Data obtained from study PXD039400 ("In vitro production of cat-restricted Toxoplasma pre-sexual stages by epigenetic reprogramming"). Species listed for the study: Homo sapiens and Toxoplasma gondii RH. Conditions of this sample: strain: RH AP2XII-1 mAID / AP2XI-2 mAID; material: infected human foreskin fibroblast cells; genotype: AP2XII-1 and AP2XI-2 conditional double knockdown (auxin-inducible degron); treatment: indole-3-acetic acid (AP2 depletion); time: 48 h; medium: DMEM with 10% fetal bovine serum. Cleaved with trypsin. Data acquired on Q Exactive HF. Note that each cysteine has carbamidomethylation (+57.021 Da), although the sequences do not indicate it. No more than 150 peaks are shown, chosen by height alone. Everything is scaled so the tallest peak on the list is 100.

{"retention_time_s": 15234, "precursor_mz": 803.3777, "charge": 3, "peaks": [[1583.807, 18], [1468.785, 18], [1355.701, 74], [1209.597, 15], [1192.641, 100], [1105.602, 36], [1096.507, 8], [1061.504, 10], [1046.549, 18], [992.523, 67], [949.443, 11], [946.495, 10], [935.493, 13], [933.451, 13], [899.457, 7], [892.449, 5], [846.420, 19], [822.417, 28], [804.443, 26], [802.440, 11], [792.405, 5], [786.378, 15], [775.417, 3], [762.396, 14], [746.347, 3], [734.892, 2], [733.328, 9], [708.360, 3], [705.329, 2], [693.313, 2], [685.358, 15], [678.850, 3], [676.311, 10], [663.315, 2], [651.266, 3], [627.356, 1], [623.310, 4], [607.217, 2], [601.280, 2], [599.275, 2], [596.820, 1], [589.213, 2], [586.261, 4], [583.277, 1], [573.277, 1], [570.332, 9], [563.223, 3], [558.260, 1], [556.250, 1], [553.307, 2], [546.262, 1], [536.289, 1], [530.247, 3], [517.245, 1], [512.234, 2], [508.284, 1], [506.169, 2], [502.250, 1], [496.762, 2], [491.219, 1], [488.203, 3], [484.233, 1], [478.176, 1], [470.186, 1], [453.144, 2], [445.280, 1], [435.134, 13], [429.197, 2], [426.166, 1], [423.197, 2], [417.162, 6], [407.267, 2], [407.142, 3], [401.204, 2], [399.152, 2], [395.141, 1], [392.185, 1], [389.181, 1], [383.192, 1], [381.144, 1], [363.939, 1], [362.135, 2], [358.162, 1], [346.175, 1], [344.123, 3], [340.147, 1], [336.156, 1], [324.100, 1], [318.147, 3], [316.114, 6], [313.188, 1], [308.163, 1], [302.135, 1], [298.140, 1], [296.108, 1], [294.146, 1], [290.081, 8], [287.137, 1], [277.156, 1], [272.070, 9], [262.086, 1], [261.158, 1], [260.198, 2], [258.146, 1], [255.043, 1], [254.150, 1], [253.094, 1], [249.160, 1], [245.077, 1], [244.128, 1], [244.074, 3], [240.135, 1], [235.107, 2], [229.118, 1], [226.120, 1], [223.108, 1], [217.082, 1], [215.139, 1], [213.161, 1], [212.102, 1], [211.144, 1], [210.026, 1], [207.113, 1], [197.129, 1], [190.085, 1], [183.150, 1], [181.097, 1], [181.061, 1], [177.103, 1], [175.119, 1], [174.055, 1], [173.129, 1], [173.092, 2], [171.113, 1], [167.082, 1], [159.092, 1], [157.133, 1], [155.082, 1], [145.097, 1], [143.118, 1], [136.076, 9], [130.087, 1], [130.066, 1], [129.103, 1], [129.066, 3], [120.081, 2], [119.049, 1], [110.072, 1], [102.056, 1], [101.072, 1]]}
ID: ECYATAEDLYSLGLHDYFLK 0.99
PTMs: only the fixed ones; Precursor error: +2.9 ppm; Explained intensity: 63%; Bonds covered: 15 of 19
Assigned peaks: 102.056 a1, 110.072 imm(H), 120.081 imm(F), 129.103 y1-H2O, 130.087 y1-NH3, 136.076 imm(Y), 143.118 int(LG-CO), 145.097 int(AT-CO), 155.082 int(AT-H2O), 171.113 int(LG), 173.092 int(AT), 207.113 int(YA-CO), 217.082 int(ED-CO), 226.120 int(ATA-H2O), 229.118 int(DL), 235.107 int(YA), 240.135 int(SLG-H2O), 244.128 int(ATA), 245.077 int(ED), 253.094 int(HD), 258.146 int(SLG), 260.198 y2, 261.158 int(FL), 262.086 a2, 272.070 b2-H2O, 277.156 y4-NH3^2, 290.081 b2, 296.108 int(CY-CO), 302.135 int(TAE), 316.114 int(AED), 318.147 int(YAT-H2O), 324.100 int(CY), 336.156 int(YAT), 358.162 int(EDL), 392.185 int(DLY), 395.141 int(CYA), 407.267 y3, 417.162 int(TAED), 423.197 int(GLHD), 426.166 int(DYF), 429.197 int(AEDL), 435.134 b3-H2O, 453.144 b3, 496.762 y8^2, 506.169 b4-H2O, 553.307 y9^2, 563.223 int(HDYF), 570.332 y4, 596.820 y10^2, 607.217 b5-H2O, 685.358 y5, 734.892 y12^2, 792.405 y13^2, 822.417 y6, 892.449 y15^2, 935.493 y7, 992.523 y8, 1105.602 y9, 1192.641 y10, 1355.701 y11, 1468.785 y12, 1583.807 y13